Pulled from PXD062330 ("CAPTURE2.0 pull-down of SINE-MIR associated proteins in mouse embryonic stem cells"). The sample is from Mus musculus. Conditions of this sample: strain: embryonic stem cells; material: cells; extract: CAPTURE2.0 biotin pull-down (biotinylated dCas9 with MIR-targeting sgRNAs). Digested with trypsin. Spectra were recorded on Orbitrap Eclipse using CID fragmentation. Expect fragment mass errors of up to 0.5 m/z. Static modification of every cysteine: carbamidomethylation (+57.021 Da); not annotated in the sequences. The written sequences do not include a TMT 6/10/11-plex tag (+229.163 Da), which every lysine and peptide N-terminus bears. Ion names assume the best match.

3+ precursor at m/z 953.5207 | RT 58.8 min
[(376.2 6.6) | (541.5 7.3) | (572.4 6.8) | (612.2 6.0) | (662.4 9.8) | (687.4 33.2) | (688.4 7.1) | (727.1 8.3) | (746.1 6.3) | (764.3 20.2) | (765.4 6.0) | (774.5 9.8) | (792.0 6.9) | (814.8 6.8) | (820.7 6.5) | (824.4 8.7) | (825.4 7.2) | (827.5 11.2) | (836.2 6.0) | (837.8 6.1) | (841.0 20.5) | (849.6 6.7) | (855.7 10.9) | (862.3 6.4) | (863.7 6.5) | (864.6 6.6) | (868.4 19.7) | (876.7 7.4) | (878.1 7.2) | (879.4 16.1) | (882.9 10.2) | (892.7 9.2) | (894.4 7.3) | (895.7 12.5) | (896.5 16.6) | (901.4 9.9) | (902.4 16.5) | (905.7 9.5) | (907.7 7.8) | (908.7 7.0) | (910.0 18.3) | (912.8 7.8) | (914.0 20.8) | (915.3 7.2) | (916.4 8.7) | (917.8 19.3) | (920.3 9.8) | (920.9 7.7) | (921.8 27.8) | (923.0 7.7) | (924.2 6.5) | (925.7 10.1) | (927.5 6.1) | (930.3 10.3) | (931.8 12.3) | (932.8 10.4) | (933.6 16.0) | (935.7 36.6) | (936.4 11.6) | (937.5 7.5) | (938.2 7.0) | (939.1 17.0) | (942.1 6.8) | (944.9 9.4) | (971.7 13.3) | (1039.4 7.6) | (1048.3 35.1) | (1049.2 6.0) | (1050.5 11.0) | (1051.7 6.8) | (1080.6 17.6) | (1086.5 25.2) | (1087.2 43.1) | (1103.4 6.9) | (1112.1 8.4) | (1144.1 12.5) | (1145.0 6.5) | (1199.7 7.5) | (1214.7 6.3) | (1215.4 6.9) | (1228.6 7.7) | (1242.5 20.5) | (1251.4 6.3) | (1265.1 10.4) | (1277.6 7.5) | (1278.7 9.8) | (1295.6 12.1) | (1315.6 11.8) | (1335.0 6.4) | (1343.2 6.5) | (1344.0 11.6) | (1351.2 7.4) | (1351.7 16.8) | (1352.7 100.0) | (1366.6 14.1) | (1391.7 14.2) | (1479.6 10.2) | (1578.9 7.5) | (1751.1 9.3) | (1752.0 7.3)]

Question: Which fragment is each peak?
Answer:
376.2,y1 +K
764.3,y4 +QME
879.4,y5 +D
662.4,y7^2 +SK
727.1,y8^2 +E
841.0,y10^2 +VE
1086.5,y14^2
1144.1,y15^2 +D
1265.1,y17^2 +IQ
572.4,b3 +TIQ
687.4,b4 +D
824.4,b5 +H
1050.5,b7 +LL
1277.6,b9 +QV
1048.3,b14^2
1112.1,b15^2 +Q
1242.5,b17^2 +ME
862.3,y5-NH3
688.4,b4 13C
765.4,y4 13C

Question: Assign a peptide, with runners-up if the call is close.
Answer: TIQDHLLQVEESKDQMEK
Estimated confidence: 0.99

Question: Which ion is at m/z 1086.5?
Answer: m/z 1086.5 is due to y14^2, that is, the last 14 residues (HLLQVEESKDQMEK), charge 2+.

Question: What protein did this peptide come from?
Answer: Nucleoprotein TPR (Tpr, F6ZDS4), residues 397 to 414.

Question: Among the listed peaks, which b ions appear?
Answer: b3, b4, b5, b7, b9, b14, b15 and b17.